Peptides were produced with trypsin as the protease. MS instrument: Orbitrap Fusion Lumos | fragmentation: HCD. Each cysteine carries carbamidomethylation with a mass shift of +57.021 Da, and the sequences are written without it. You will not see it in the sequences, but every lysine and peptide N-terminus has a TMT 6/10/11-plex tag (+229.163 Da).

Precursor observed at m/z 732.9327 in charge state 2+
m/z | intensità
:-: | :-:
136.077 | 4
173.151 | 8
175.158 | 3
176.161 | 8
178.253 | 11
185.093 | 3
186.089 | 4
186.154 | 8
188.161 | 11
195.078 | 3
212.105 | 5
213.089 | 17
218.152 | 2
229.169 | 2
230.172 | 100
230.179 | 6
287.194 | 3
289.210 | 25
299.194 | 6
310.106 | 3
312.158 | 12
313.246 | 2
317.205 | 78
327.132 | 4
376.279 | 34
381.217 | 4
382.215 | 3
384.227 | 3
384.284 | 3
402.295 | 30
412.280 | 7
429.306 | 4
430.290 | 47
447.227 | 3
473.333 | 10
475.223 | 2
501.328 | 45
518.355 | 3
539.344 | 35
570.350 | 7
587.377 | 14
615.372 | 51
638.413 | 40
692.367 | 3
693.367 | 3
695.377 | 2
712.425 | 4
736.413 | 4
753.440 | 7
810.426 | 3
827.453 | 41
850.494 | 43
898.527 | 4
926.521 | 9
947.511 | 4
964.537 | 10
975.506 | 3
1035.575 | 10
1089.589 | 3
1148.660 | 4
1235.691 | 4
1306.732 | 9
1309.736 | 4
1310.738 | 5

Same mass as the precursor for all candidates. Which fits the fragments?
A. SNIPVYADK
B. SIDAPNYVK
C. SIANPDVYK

Answer: C
The matched b and y ions number 4 for A, 8 for B and 16 for C.

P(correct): 99%
Fragment annotation: y1 at 376.28, y2 at 539.34, y3 at 638.41, y4 at 753.44, y5 at 850.49, y6 at 964.54, y7 at 1035.58, y8 at 1148.66, b1 at 317.21, b2 at 430.29, b3 at 501.33, b4 at 615.37, b5 at 712.43, b6 at 827.45, b7 at 926.52, b8 at 1089.59, y4-17 at 736.41, y6-17 at 947.51, b2-18 at 412.28, b6-17 at 810.43, a1 at 289.21, a2 at 402.30, a3 at 473.33, a4 at 587.38, a7 at 898.53, internal PD-28 at 185.09, internal AN at 186.09, internal NP at 212.11, internal PD at 213.09, internal PDV at 312.16, internal NPD at 327.13, internal PDVY at 475.22, immonium Y at 136.08, tag ion at 230.17